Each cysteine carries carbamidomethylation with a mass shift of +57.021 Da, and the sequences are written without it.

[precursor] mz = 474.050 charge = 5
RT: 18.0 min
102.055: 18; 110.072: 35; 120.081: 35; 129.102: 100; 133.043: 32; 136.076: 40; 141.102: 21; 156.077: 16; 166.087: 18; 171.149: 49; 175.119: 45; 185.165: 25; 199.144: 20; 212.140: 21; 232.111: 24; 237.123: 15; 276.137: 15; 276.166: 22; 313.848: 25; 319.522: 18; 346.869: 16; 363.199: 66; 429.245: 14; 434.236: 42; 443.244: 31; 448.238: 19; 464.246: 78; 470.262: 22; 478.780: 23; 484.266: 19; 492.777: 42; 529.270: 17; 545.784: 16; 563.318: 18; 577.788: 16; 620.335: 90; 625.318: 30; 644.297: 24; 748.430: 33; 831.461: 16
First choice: KREDDKLVVECVM[Oxidation]KGVTSTR
Assignment confidence: 0.99
Alternatives: none found
Formula: C97H172N30O34S2; Cleavages seen: 13 of 19; Protein's organism: Homo sapiens; Measured neutral mass: 2365.214 Da; Order taken from the database: K1-D4, K6-L7, V9-E10, C11-V12
Annotation: y1 (175.119), y2 (276.166), y3 (363.199), y4 (464.246), y5 (563.318), y6 (620.335), y7 (748.430), y8²⁺ (448.238), y10²⁺ (577.788), b4 (529.270), b5 (644.297), b7²⁺ (443.244), b8²⁺ (492.777), y10-CH4SO²⁺ (545.784), b7-H2O²⁺ (434.236), b8-NH3²⁺ (484.266), int(VV-CO) (171.149), int(VV) (199.144), int(M[Oxidation]K) (276.137), immonium E (102.055), immonium C(cam) (133.043)

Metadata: The specimen is from Homo sapiens. The protease used was trypsin. These are HCD spectra.